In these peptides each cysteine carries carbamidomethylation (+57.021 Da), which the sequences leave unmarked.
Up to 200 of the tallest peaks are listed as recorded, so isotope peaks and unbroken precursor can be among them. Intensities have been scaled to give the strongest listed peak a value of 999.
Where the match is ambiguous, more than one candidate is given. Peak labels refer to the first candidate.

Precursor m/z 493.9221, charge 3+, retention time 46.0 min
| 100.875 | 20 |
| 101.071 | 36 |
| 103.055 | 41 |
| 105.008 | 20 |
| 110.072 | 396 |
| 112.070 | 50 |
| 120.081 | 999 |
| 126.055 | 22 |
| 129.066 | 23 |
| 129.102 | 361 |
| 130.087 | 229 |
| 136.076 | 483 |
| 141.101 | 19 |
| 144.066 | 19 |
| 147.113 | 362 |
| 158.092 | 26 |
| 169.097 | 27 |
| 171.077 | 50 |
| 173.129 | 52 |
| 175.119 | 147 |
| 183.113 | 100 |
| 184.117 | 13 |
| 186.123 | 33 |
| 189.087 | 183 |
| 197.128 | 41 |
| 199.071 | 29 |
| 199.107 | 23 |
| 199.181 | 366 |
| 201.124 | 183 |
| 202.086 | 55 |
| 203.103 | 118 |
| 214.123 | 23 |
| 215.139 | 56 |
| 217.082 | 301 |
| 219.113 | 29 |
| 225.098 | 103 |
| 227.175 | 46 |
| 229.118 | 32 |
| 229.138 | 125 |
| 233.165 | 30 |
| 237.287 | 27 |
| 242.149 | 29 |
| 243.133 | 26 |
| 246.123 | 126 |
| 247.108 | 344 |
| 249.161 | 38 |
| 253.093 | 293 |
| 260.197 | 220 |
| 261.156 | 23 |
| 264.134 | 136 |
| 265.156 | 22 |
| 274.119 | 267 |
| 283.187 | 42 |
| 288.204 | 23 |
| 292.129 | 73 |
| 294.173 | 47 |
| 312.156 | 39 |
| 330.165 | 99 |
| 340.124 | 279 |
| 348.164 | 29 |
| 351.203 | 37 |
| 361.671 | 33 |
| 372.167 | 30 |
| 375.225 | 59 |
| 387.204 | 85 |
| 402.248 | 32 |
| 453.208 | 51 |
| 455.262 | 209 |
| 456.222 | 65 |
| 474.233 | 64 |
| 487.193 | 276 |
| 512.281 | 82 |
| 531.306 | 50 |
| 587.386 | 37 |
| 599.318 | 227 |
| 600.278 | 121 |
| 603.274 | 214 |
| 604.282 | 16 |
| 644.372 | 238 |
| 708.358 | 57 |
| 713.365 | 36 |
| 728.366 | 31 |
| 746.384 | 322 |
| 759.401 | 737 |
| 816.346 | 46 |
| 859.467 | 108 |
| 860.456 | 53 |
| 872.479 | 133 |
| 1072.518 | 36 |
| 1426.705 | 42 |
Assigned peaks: 147.113 -> y1+ +K | 260.197 -> y2+ +I | 375.225 -> y3+ +D | 512.281 -> y4+ +H | 599.318 -> y5+ +S | 746.384 -> y6+ +F | 859.467 -> y7+ +I | 292.129 -> b2+ +QY | 129.102 -> y1-H2O+ | 130.087 -> y1-NH3+ | 728.366 -> y6-H2O+ | 274.119 -> b2-H2O+ | 387.204 -> b3-H2O+ | 474.233 -> b4-H2O+ | 603.274 -> b5-H2O+ | 101.071 -> a1+ | 264.134 -> a2+ | 173.129 -> int. IS-CO | 183.113 -> int. IS-H2O | 189.087 -> int. SE-CO | 199.071 -> int. SE-H2O | 201.124 -> int. IS | 215.139 -> int. EI-CO | 217.082 -> int. SE | 225.098 -> int. SH | 229.118 -> int. DI | 243.133 -> int. EI | 253.093 -> int. HD | 312.156 -> int. ISE-H2O | 330.165 -> int. ISE | 340.124 -> int. SHD | 372.167 -> int. FSH | 453.208 -> int. SHDI | 487.193 -> int. FSHD | 110.072 -> imm(H) | 120.081 -> imm(F) | 136.076 -> imm(Y) | 184.117 -> int. IS-H2O M+1 | 604.282 -> b5-H2O+ M+1
Top hit: QYISEIFSHDIK (99%)
Modified residues: none; Formula: C68H102N16O21; Calculated monoisotopic mass: 1478.7405 Da; Source protein: Uncharacterized protein (TPE_1133, S6A8D3)

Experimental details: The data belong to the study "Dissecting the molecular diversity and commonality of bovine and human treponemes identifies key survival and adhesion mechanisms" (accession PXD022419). Conditions of this sample: organism: Treponema pedis; material: cell pellet. The digest was prepared with trypsin. Tandem mass spectra were obtained on Q Exactive.